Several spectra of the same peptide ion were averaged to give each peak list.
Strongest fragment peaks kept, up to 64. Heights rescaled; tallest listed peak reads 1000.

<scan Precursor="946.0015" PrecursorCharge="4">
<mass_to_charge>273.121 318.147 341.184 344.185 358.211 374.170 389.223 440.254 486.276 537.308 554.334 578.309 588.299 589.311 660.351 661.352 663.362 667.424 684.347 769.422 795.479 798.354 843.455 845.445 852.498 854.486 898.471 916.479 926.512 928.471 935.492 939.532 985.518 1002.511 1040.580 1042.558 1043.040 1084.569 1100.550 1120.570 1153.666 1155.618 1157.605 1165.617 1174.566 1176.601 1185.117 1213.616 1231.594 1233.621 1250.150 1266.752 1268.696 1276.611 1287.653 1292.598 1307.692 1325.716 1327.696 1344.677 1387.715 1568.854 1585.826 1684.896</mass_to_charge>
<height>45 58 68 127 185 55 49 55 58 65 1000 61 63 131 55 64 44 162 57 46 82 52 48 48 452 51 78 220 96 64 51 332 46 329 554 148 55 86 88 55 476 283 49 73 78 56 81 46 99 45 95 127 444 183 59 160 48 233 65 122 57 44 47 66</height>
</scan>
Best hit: SKTIATENAPAAIGPYVQGVDLGNM[Oxidation]IITSGQIPVNPK
Conf.: almost certain
Other candidates: nothing close
Modifications: oxidation on M25
Explained intensity: 64%
Bond coverage: 18 of 36
Taxon: Escherichia coli
Residues the ladder does not order: S1-N8, P10-A11, P15-Y16, Q18-G19, V20-M25, P33-V34, N35-K37
Labelled peaks: 358.211 (y3); 554.334 (y5); 667.424 (y6); 795.479 (y7); 852.498 (y8); 939.532 (y9); 1040.580 (y10); 1153.666 (y11); 1266.752 (y12); 845.445 (b8); 916.479 (b9); 1084.569 (b11); 1155.618 (b12); 578.309 (b12 2+); 1268.696 (b13); 1325.716 (b14); 663.362 (b14 2+); 1585.826 (b16); 1684.896 (b17); 935.492 (b19 2+); 341.184 (y3-NH3); 440.254 (y4-NH3); 537.308 (y5-NH3); 898.471 (b9-H2O); 273.121 (int SGQ); 318.147 (int GPY); 374.170 (int TSGQ)

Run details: Sample species: Escherichia coli. Fragmented by HCD.